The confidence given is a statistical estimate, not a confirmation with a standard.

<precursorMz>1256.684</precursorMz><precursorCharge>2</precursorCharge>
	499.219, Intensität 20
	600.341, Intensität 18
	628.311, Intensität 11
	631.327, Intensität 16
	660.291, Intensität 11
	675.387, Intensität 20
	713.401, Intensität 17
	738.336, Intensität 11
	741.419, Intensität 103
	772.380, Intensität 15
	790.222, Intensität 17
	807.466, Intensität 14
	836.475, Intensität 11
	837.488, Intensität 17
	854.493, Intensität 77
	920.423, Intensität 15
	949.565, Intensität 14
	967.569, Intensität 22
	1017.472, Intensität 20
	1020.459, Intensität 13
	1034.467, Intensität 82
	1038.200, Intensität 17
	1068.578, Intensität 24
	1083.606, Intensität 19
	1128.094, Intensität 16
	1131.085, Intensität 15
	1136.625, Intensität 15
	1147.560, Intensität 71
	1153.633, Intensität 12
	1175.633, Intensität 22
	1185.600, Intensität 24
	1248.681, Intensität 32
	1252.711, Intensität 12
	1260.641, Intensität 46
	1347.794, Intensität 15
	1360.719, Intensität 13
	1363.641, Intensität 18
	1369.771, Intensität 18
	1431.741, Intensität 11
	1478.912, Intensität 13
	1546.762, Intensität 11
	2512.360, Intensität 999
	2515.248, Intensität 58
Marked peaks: 741.419 (b7) | 836.475 (b8-H2O) | 837.488 (b8-NH3) | 854.493 (b8) | 920.423 (y9) | 949.565 (b9-H2O) | 967.569 (b9) | 1034.467 (y10) | 1083.606 (y21-NH3++) | 1136.625 (b11-NH3) | 1147.560 (y11) | 1153.633 (b11) | 1252.711 (b12) | 1260.641 (y12) | 1347.794 (b13-H2O) | 1478.912 (b14)
Candidate peptides:
* TLDQGLILLDAVILNNTGDTIDGK (confidence 0.90)
Mods: none; Chemical formula: C109H186N28O39; Calculated monoisotopic mass: 2511.3432 Da; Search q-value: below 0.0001; Protein: Alanine--tRNA ligase (alaS, A5FIP9); Position in protein: 382-405; Protein's organism: Flavobacterium johnsoniae

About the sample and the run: The analysed material came from Flavobacterium johnsoniae. Sample details: medium: CYE medium. Digestion protease: trypsin. Data acquired on timsTOF Pro.